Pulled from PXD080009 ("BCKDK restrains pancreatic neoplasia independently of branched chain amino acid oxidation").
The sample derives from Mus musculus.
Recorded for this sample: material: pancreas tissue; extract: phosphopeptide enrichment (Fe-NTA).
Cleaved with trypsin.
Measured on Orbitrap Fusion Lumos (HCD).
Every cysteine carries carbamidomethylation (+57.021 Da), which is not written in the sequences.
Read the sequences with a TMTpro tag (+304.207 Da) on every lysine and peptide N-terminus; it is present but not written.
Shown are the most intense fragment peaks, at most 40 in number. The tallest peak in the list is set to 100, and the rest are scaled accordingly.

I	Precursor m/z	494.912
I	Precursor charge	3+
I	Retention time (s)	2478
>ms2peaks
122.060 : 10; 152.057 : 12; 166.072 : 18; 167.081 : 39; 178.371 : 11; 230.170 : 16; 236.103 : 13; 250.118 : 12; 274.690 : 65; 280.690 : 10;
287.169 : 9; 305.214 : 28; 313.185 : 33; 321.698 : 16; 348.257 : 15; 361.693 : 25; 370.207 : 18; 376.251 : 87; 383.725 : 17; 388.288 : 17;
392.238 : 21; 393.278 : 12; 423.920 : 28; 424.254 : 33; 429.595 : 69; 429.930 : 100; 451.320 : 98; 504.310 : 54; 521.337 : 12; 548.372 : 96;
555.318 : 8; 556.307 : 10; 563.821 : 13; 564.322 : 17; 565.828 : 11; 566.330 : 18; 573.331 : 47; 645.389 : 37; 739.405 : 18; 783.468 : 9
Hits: {"AQS(+79.97)PS(+79.97)PK": "confident"}
PTMs: phosphorylation on S3 and phosphorylation on S5 | Molecular formula: C46[13C]14H103N11[15N]4O23P2 | Calculated monoisotopic mass: 1481.7178 Da | Explained intensity: 41% | Bonds covered: 4 of 6 | Taxon: Mus musculus | Precursor neutral mass: 1481.714 Da | Order taken from the database: S3-S5
Peak labels: y2++ (274.690), intact tag (305.214), a1+ (348.257), b1+ (376.251), y1+ (451.320), b2+ (504.310), y2+ (548.372), b3-H3PO4+ (573.331)